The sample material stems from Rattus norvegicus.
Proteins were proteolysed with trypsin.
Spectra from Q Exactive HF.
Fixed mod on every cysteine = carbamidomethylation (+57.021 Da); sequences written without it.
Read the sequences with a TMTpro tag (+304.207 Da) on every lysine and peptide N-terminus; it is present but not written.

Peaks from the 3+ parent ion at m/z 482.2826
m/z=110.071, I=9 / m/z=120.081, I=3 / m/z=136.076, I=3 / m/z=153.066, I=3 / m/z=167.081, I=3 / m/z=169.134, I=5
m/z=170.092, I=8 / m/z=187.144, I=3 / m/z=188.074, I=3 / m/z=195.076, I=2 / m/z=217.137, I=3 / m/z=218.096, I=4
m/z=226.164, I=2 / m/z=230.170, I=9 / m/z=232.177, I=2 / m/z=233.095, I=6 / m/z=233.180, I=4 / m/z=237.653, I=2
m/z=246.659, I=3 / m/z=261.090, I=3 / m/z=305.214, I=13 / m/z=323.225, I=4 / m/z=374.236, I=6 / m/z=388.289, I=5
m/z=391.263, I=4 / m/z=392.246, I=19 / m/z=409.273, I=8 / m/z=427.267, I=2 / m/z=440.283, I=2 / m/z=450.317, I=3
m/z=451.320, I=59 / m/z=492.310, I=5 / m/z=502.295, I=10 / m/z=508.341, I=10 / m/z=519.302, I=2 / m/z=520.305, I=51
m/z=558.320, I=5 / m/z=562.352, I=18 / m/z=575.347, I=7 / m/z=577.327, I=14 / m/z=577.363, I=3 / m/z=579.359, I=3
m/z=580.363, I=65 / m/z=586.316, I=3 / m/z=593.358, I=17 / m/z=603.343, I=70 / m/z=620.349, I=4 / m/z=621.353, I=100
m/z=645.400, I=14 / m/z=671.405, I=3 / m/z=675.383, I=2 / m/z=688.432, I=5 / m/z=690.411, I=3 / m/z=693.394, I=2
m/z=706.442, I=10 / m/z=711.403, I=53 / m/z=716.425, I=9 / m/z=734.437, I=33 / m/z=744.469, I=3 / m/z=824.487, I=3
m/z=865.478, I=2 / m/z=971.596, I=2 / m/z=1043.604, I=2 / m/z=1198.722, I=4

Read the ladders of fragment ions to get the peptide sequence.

In neutral form, the 3+ precursor at m/z 482.2826 has a mass of 1443.826 Da.

y series, read from the C-terminus, beginning at water plus a proton (19.018):
y1 451.320: +432.302 = K(+304.21)
y2 580.363: +129.043 = E
y3 711.403: +131.040 = M
y4 824.487: +113.084 = L/I
Interval from the last y ion to the full peptide (MH+): 620.35 = a gap, perhaps C(+57.02) + R, after taking off the terminal +304.21

Stepping through the b ions from the N-terminus, beginning from a proton (1.007):
b1 392.246: +391.239 = S with the terminal +304.21
b2 520.305: +128.059 = Q
b3 621.353: +101.048 = T
b4 734.437: +113.084 = L/I
b5 865.478: +131.041 = M
From the last b ion to the whole peptide (MH+ - H2O): 561.34 = a gap, perhaps E + K(+304.21)

Spectrum assigned to SQTLMEK (calc. 1443.825 Da). The steps do not tell L from I, so the letters chosen there are not shown by the ladders.

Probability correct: 0.99
Fragment ions: 451.32 (y1); 226.16 (y1^2); 580.36 (y2); 711.40 (y3); 824.49 (y4); 392.25 (b1); 520.31 (b2); 621.35 (b3); 734.44 (b4); 865.48 (b5); 562.35 (y2-H2O); 693.39 (y3-H2O); 502.30 (b2-H2O); 603.34 (b3-H2O); 716.43 (b4-H2O); 492.31 (a2); 593.36 (a3); 706.44 (a4); 233.10 (int. ME-CO); 261.09 (int. ME); 305.21 (intact tag)